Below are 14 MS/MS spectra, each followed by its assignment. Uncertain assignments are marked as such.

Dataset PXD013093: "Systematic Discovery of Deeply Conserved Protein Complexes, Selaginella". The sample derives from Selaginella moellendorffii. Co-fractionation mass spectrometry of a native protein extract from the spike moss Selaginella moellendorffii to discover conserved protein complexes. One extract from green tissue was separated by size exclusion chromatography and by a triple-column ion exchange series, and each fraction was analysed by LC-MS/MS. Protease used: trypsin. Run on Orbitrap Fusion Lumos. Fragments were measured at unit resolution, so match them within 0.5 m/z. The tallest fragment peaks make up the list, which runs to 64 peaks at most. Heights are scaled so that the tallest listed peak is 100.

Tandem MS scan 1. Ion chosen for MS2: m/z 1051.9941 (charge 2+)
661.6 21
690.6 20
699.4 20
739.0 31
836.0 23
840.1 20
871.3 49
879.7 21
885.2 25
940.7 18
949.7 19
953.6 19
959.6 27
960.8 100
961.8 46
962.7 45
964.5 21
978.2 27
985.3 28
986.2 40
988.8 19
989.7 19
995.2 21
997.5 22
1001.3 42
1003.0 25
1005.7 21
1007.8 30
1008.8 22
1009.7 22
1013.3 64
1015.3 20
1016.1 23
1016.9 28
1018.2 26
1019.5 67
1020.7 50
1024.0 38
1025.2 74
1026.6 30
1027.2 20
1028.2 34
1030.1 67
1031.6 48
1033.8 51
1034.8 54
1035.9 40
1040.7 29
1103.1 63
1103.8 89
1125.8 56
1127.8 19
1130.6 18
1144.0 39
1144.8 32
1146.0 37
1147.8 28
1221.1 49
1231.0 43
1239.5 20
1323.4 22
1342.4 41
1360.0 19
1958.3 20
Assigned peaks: 661.6 -> y6, 960.8 -> y9, 1031.6 -> y10, 1103.1 -> y11, 1231.0 -> y13, 1360.0 -> y14, 961.8 -> y9 iso1
Peptide call: DAENGEAGEGAAAPTTLTTAQK 0.90
Mods: none

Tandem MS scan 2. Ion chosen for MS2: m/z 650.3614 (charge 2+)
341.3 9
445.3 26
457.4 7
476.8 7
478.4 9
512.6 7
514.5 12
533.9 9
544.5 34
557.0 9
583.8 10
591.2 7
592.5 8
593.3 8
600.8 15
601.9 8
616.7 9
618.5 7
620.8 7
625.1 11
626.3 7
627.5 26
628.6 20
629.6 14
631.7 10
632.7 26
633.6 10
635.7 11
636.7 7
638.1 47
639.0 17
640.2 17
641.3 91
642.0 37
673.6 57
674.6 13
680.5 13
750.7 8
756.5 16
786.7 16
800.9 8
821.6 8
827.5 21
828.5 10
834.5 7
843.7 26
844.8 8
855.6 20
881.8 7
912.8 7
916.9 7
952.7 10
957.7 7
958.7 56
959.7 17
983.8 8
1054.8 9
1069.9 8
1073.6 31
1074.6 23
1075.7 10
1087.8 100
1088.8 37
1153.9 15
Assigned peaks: 445.3 -> y5, 544.5 -> y6, 673.6 -> y7, 786.7 -> y8, 843.7 -> y9, 958.7 -> y10, 1087.8 -> y11, 457.4 -> b4, 514.5 -> b5, 627.5 -> b6, 756.5 -> b7, 855.6 -> b8, 912.8 -> b9, 983.8 -> b10, 1054.8 -> b11, 1153.9 -> b12, 641.3 -> p-H2O^2, 674.6 -> y7 iso1, 844.8 -> y9 iso1, 959.7 -> y10 iso1, 1088.8 -> y11 iso1
Peptide call: VIEDGIEVGAAVK 0.99
Mods: none

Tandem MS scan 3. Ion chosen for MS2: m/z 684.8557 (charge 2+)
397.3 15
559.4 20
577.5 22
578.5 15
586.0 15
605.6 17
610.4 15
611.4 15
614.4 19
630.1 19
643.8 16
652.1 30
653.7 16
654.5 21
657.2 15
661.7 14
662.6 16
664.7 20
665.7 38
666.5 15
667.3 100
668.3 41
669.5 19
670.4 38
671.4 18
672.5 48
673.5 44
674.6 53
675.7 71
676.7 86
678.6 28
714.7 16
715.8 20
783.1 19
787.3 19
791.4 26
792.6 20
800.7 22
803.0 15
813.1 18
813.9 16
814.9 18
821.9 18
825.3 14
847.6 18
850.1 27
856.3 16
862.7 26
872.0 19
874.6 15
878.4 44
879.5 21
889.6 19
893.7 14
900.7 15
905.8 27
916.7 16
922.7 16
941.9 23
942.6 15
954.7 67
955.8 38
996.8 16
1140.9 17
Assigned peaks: 577.5 -> y5, 678.6 -> y6, 954.7 -> y8, 1140.9 -> y10, 792.6 -> b7, 559.4 -> y5-H2O, 397.3 -> b4-H2O, 889.6 -> b8-H2O, 675.7 -> p-H2O^2, 955.8 -> y8 iso1
Peptide call: DLSVYLTDLSSR 0.60

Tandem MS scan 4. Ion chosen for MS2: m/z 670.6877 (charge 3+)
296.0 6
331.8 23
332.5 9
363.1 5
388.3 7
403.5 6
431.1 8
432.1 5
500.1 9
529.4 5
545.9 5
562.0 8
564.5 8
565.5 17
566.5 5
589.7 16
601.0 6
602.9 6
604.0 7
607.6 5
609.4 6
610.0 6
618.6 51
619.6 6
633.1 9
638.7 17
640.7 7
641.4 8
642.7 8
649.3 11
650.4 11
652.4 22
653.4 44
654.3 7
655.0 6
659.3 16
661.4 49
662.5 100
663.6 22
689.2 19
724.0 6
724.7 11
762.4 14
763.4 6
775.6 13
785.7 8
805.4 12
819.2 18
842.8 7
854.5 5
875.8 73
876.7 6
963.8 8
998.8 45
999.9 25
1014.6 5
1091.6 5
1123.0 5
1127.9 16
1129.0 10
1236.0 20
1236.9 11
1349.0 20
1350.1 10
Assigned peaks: 565.5 -> y4, 662.5 -> y5, 331.8 -> y5^2, 775.6 -> y6, 388.3 -> y6^2, 762.4 -> y12^2, 819.2 -> y13^2, 875.8 -> y14^2, 633.1 -> y15^3, 618.6 -> b10^2, 1349.0 -> b11, 805.4 -> b13^2, 545.9 -> y9-H2O^2, 609.4 -> b10-H2O^2, 566.5 -> y4 iso1, 663.6 -> y5 iso1, 1350.1 -> b11 iso1
Peptide call: LFILDYHDAFLPYLNR 0.90
Mods: none

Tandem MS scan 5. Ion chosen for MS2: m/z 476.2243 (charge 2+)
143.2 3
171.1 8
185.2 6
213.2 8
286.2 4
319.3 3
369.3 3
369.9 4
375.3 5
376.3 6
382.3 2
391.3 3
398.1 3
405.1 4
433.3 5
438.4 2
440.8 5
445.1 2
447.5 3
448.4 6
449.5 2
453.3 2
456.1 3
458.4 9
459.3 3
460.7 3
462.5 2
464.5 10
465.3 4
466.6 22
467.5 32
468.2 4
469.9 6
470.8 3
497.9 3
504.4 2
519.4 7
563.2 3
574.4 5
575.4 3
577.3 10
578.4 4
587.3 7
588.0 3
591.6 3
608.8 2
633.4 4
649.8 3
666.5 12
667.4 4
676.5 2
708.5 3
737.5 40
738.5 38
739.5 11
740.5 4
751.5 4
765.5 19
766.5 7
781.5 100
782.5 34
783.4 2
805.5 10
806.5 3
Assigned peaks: 319.3 -> y3, 448.4 -> y4, 519.4 -> y5, 666.5 -> y6, 781.5 -> y7, 286.2 -> b3, 433.3 -> b4, 504.4 -> b5, 633.4 -> b6, 805.5 -> b8, 143.2 -> a2, 467.5 -> p-H2O^2, 449.5 -> y4 iso1, 667.4 -> y6 iso1, 782.5 -> y7 iso1, 806.5 -> b8 iso1
Peptide call: AVDFAEGDK 0.99
Mods: none

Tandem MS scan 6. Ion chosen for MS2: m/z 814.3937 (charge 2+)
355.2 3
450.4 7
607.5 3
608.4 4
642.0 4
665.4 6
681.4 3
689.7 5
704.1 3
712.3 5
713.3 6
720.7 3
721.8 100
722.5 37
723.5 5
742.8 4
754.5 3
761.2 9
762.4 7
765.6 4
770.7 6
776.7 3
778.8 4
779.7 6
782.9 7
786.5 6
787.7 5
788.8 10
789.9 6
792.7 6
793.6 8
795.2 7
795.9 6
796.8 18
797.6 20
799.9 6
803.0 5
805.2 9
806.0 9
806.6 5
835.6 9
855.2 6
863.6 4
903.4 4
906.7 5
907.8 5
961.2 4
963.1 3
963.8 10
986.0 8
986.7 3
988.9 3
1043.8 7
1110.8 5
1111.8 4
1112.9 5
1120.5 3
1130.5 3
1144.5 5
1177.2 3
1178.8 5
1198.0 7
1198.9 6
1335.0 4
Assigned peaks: 450.4 -> y4, 608.4 -> y6, 722.5 -> y7, 835.6 -> y8, 963.8 -> y9, 1110.8 -> y10, 721.8 -> y13^2, 665.4 -> b6, 793.6 -> b7, 906.7 -> b8, 1178.8 -> b11, 805.2 -> p-H2O^2, 723.5 -> y7 iso1, 1111.8 -> y10 iso1
Peptide call: GEPFSFQLNSAGVM[Oxidation]K 0.99
Mods: oxidation on M14

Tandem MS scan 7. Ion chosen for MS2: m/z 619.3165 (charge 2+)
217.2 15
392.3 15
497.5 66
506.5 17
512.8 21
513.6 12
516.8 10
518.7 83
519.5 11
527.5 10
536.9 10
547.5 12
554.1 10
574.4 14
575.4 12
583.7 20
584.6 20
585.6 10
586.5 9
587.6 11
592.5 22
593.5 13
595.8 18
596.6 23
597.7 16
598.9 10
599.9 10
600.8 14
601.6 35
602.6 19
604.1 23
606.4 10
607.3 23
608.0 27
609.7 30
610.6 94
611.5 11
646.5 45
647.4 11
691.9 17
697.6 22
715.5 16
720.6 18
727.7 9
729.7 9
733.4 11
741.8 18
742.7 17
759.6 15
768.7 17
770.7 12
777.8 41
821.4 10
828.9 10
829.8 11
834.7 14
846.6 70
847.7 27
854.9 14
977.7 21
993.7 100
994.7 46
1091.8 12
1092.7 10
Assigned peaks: 646.5 -> y5, 759.6 -> y6, 846.6 -> y7, 993.7 -> y8, 497.5 -> y8^2, 554.1 -> y9^2, 392.3 -> b3, 592.5 -> b5, 720.6 -> b6, 977.7 -> b8, 1091.8 -> b9, 574.4 -> b5-H2O, 610.6 -> p-H2O^2, 647.4 -> y5 iso1, 847.7 -> y7 iso1, 994.7 -> y8 iso1, 1092.7 -> b9 iso1
Peptide call: MLFSLQQENK 0.99
Mods: none

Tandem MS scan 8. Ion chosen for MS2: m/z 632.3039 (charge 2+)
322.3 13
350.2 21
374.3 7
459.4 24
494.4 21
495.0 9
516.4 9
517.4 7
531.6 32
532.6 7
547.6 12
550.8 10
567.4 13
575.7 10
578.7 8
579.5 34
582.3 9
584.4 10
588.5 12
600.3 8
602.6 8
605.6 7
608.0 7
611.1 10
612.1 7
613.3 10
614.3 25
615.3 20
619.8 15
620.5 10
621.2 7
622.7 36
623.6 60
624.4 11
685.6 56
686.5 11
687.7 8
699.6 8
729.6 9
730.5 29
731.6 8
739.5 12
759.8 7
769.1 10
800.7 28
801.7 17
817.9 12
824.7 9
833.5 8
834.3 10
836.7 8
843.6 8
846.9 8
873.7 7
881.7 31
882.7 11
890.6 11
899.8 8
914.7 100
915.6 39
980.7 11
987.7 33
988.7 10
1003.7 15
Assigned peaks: 374.3 -> y3, 588.5 -> y5, 685.6 -> y6, 800.7 -> y7, 914.7 -> y8, 350.2 -> b2, 579.5 -> b4, 890.6 -> b7, 1003.7 -> b8, 322.3 -> a2, 623.6 -> p-H2O^2, 686.5 -> y6 iso1, 801.7 -> y7 iso1, 915.6 -> y8 iso1
Peptide call: YWNDPDVLNK 0.99
Mods: none

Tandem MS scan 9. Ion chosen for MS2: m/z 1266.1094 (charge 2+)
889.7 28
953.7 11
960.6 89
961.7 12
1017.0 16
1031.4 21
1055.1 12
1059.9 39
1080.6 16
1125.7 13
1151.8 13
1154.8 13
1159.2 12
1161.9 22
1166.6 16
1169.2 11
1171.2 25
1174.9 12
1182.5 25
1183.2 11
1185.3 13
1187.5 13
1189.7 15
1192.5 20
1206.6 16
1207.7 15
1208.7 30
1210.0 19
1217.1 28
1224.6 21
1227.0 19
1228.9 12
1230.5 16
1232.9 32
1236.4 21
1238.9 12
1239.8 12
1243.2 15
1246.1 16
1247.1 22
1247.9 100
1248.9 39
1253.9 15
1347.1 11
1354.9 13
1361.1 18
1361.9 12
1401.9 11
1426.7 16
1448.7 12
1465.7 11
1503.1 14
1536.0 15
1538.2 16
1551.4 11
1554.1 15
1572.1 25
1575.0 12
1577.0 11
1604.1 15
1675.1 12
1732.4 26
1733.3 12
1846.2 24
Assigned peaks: 889.7 -> y8, 960.6 -> y9, 1059.9 -> y10, 1247.9 -> y12, 1361.1 -> y13, 1604.1 -> y15, 1675.1 -> y16, 1846.2 -> y18, 1017.0 -> y19^2, 1572.1 -> b15, 1154.8 -> b11-NH3, 1354.9 -> b13-NH3, 961.7 -> y9 iso1, 1248.9 -> y12 iso1, 1361.9 -> y13 iso1
Peptide call: AADELWNGADQISTVASDNVDIAR 0.90
Mods: none

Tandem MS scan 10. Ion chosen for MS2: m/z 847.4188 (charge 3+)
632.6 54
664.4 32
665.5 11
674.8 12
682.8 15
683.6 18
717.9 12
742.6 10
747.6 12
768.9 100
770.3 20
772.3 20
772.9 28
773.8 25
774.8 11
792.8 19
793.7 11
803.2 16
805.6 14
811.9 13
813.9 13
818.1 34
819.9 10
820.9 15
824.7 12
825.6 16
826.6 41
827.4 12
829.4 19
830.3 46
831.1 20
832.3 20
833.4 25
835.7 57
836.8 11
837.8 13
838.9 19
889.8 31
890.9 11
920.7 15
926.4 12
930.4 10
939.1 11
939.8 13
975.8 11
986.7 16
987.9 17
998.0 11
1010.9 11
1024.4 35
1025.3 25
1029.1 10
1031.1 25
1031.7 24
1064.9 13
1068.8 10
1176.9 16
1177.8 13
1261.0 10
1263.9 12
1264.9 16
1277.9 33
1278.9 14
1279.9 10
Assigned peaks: 664.4 -> y6, 792.8 -> y7, 920.7 -> y8, 1263.9 -> y11, 632.6 -> y11^2, 1176.9 -> b11, 1277.9 -> b12, 987.9 -> b18^2, 665.5 -> y6 iso1, 793.7 -> y7 iso1, 1177.8 -> b11 iso1, 1278.9 -> b12 iso1
Peptide call: NATNFSLEDALTPVFQQPSFASR 0.90
Mods: none

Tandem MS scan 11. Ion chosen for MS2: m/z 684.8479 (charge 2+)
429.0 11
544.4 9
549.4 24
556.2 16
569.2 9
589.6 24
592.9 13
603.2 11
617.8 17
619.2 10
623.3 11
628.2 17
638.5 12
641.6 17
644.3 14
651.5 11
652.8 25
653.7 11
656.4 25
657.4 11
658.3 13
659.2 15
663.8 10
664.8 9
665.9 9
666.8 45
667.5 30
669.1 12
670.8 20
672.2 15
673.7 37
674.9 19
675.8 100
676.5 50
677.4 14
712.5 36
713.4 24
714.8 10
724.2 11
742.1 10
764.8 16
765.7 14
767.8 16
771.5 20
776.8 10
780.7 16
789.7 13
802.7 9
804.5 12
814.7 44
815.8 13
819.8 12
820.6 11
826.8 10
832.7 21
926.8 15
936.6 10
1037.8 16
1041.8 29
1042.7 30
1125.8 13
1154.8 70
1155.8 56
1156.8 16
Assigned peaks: 589.6 -> y5, 789.7 -> y7, 936.6 -> y8, 1037.8 -> y9, 641.6 -> y11^2, 780.7 -> b7, 1125.8 -> b10, 675.8 -> p-H2O^2
Peptide call: SPFTM[Oxidation]ISPFTPK 0.99
Mods: oxidation on M5

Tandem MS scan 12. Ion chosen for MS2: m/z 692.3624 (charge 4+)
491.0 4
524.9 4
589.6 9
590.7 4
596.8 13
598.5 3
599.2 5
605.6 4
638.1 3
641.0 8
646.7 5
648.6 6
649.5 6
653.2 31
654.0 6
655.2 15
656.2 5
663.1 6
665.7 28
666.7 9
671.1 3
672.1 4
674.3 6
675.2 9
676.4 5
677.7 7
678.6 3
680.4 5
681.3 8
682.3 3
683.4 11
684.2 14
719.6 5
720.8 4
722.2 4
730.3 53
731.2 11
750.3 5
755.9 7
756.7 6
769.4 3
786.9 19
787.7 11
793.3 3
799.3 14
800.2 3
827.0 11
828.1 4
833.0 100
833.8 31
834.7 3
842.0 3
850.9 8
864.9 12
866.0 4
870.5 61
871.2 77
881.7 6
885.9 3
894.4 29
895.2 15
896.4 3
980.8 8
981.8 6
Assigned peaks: 665.7 -> y12^2, 730.3 -> y13^2, 786.9 -> y14^2, 850.9 -> y15^2, 870.5 -> y23^3, 655.2 -> b12^2
Peptide call: SAITEEHIVSQLEGNTVQQALENKK 0.90
Mods: none

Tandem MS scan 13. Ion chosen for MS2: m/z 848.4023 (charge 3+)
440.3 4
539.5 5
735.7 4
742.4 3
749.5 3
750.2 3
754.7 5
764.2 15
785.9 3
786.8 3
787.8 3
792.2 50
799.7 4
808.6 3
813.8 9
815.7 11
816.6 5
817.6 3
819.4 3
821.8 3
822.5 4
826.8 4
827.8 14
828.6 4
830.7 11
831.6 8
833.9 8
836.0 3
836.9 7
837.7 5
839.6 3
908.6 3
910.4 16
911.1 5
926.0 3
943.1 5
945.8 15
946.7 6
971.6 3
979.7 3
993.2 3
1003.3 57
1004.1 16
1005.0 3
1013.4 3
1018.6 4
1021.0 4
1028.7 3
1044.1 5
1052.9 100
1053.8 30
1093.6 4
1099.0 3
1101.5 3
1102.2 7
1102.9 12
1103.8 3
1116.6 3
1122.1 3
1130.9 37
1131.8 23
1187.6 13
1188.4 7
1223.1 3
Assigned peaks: 764.2 -> y14^2, 910.4 -> y16^2, 945.8 -> y17^2, 1003.3 -> y18^2, 1052.9 -> y19^2, 1102.2 -> y20^2, 1130.9 -> y21^2, 815.7 -> y23^3, 440.3 -> b5, 539.5 -> b6
Peptide call: VALGVVDAEYGM[Oxidation]GTANTAM[Oxidation]VYHNK 0.90
Mods: oxidation on M12 and oxidation on M19

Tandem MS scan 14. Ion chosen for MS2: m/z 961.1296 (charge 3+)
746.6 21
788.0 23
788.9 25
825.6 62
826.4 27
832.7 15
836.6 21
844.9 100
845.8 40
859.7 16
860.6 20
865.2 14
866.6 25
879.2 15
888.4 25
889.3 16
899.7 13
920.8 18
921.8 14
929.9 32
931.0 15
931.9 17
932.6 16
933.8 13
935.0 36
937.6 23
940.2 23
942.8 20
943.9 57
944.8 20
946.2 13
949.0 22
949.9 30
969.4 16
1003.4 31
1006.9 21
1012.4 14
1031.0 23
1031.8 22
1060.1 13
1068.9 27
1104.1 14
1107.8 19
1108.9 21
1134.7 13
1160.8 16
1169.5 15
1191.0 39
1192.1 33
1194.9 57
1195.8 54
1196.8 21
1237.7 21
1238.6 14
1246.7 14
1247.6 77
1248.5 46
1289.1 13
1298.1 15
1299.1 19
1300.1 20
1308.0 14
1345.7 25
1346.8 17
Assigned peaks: 746.6 -> y6, 859.7 -> y7, 1194.9 -> y10, 969.4 -> b10, 788.0 -> b15^2, 844.9 -> b16^2, 1195.8 -> y10 iso1
Peptide call: HAVIGASGEM[Oxidation]SDFQQISTM[Oxidation]LDELTLR 0.90
Mods: oxidation on M10 and oxidation on M19